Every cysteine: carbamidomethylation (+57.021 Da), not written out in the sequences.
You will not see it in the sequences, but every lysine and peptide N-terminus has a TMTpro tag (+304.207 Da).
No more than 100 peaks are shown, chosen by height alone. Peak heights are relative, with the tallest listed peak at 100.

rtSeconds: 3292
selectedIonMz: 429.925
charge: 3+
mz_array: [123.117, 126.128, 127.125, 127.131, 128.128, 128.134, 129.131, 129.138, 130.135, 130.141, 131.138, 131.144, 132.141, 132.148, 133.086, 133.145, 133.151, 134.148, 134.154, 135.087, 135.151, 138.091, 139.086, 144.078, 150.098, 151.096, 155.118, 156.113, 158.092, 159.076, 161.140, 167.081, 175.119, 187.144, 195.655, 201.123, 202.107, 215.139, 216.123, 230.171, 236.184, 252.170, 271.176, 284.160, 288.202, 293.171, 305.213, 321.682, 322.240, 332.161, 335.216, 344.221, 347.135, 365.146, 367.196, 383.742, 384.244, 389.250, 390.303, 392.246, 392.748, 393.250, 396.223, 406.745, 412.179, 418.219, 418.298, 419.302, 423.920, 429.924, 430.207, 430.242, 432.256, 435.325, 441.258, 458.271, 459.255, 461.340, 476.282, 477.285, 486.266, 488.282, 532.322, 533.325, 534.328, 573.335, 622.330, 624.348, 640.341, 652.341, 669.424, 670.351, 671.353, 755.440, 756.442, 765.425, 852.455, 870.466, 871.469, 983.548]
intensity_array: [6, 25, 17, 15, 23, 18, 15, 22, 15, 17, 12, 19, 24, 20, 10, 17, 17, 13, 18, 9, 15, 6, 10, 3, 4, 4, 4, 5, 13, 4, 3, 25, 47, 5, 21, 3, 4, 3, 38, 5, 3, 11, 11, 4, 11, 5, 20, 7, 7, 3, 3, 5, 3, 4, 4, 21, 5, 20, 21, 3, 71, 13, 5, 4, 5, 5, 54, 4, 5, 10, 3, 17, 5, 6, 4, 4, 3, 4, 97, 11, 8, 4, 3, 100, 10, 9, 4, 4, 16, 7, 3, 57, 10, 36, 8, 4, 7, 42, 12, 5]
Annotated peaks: 175.119 y1; 288.202 y2; 389.250 y3; 476.282 y4; 573.335 y5; 321.682 y6++; 755.440 y7; 870.466 y8; 418.298 b1; 533.325 b2; 158.092 y1-NH3; 271.176 y2-NH3; 458.271 y4-H2O; 459.255 y4-NH3; 624.348 y6-H2O; 852.455 y8-H2O; 390.303 a1; 423.920 precursor-H2O+++; 429.924 precursor+++; 139.086 int. S(-h2o)P-CO; 167.081 int. S(-h2o)P; 187.144 int. TL-CO; 215.139 int. TL; 367.196 int. IS(-h2o)PS; 305.213 tag ion; 126.128 reporter; 127.125 reporter; 127.131 reporter; 128.128 reporter; 128.134 reporter; 129.131 reporter; 129.138 reporter; 130.135 reporter; 130.141 reporter; 131.138 reporter; 131.144 reporter; 132.141 reporter; 132.148 reporter; 133.145 reporter; 133.151 reporter; 134.148 reporter; 134.154 reporter; 135.151 reporter; 419.302 b1 iso1; 477.285 y4 iso1; 534.328 b2 iso1; 756.442 y7 iso1; 871.469 y8 iso1
Assignment: IDIS(-h2o)PSTLR
Confidence: 0.90
Molecular formula: C51[13C]7H99N13[15N]2O17 | Calculated monoisotopic mass: 1286.7519 Da | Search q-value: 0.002 | Protein: Bcl-2-associated transcription factor 1 (BCLAF1, Q9NYF8)

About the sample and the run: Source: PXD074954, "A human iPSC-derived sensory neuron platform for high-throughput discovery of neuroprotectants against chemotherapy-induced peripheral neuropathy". Species sampled: Homo sapiens. Sample details: run type: fraction series; extract: Fe-NTA phosphopeptide enrichment; fraction: 18. Digest: trypsin. Peptides were fragmented with HCD and the spectra were recorded on Orbitrap Ascend.